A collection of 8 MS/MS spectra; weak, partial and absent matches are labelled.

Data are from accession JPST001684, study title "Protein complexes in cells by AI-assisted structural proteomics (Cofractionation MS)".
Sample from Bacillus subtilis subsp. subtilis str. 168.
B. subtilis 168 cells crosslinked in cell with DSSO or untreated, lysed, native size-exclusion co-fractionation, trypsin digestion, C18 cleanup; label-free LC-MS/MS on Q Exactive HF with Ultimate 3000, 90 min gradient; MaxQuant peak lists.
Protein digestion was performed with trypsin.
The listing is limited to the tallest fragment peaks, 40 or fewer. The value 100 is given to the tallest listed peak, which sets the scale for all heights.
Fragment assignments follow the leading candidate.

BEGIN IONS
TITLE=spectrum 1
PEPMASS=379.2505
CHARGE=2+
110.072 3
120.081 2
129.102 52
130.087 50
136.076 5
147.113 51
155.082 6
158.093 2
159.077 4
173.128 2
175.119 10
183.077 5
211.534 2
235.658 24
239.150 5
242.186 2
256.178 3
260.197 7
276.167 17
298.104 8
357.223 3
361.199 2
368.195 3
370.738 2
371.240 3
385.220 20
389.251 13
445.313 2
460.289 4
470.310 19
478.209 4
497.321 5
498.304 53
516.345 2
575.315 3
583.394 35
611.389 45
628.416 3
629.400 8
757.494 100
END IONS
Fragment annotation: none made
Sequences that fit: no confident match

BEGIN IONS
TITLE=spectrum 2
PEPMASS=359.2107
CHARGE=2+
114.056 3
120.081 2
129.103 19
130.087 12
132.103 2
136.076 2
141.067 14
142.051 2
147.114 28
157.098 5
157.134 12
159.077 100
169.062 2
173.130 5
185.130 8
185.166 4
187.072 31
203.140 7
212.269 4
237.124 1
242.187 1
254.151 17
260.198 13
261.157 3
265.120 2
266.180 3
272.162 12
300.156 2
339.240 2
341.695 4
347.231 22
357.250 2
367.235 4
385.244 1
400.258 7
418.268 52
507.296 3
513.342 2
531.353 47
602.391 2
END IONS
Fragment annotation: 129.103 (y(1)-H2O) | 130.087 (y(1)-NH3) | 147.114 (y(1)) | 157.134 (internal AL-CO) | 159.077 (a(2)) | 169.062 (b(2)-H2O) | 185.130 (internal AL) | 187.072 (b(2)) | 242.187 (y(2)-H2O) | 260.198 (y(2)) | 266.180 (y(5)++) | 272.162 (a(3)) | 300.156 (b(3)) | 347.231 (y(3)) | 385.244 (internal LASI) | 400.258 (y(4)-H2O) | 418.268 (y(4)) | 513.342 (y(5)-H2O) | 531.353 (y(5)) | 602.391 (y(6))
Sequences that fit:
1) DALASIK - 98%

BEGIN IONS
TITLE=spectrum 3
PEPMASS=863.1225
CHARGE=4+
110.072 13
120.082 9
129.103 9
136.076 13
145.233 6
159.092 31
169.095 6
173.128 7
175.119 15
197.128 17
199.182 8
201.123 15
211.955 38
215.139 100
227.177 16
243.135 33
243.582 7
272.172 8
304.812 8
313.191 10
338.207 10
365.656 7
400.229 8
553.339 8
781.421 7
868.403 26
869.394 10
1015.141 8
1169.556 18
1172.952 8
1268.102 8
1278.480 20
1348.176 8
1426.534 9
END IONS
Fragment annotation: none made
Sequences that fit: none found

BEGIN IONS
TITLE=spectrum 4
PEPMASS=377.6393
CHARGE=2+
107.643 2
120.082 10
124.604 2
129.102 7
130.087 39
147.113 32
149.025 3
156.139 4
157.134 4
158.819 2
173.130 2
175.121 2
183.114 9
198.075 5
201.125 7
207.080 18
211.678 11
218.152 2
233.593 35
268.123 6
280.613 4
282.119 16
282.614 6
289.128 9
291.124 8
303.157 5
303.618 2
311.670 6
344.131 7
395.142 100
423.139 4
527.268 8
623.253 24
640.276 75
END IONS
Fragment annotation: none made
Sequences that fit: not identified

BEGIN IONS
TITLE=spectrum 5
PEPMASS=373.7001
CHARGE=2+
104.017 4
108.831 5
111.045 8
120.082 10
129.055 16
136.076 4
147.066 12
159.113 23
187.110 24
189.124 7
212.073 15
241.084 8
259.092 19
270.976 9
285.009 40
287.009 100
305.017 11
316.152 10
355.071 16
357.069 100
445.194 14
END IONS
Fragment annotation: 159.113 (a(2)) | 187.110 (b(2)) | 189.124 (y(2)) | 316.152 (b(3)) | 445.194 (b(4))
Sequences that fit:
1) SVEELLG - 50%

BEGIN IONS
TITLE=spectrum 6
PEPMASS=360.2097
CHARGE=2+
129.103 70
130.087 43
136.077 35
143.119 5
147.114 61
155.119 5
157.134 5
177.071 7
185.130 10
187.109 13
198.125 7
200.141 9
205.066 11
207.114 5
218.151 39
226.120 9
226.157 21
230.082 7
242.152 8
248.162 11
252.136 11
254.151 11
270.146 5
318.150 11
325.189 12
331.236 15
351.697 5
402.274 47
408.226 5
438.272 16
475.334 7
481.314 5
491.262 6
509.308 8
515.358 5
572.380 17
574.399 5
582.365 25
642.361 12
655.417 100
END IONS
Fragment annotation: 129.103 (y(1)-H2O) | 130.087 (y(1)-NH3) | 147.114 (y(1)) | 177.071 (a(2)) | 200.141 (y(2)-H2O) | 205.066 (b(2)) | 218.151 (y(2)) | 242.152 (internal GIA) | 254.151 (b(3)-CH4SO) | 318.150 (b(3)) | 325.189 (b(4)-CH4SO) | 331.236 (y(3)) | 351.697 (parent-NH3++) | 402.274 (y(4)) | 438.272 (b(5)-CH4SO) | 509.308 (b(6)-CH4SO) | 515.358 (y(5)) | 572.380 (y(6))
Sequences that fit:
1) M(+15.99)GIALAK - 99%

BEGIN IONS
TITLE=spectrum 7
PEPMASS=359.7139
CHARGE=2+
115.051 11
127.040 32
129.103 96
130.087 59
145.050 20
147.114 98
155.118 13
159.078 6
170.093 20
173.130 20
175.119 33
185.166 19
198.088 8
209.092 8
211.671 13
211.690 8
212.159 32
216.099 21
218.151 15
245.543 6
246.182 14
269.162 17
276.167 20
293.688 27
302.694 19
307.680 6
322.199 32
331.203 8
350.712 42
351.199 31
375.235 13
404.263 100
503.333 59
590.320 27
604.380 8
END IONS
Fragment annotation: 115.051 (b(2)) | 129.103 (y(1)-H2O) | 130.087 (y(1)-NH3) | 147.114 (y(1)) | 159.078 (internal GT) | 198.088 (b(3)-H2O) | 216.099 (b(3)) | 293.688 (y(5)-H2O++) | 302.694 (y(5)++) | 322.199 (y(6)-H2O++) | 331.203 (y(6)++) | 350.712 (parent-H2O++) | 351.199 (parent-NH3++) | 404.263 (y(3)) | 503.333 (y(4)) | 604.380 (y(5))
Sequences that fit:
1) GGTVTRK - 80%

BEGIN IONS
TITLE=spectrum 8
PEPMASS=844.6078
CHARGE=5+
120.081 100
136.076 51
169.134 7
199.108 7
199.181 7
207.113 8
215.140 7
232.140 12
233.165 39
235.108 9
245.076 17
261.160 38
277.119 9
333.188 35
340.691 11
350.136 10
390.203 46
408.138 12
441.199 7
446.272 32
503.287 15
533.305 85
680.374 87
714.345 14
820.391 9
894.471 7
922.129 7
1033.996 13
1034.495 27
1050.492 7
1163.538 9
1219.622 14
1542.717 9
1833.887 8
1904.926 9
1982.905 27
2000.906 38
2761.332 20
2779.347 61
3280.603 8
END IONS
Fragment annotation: none made
Sequences that fit: none found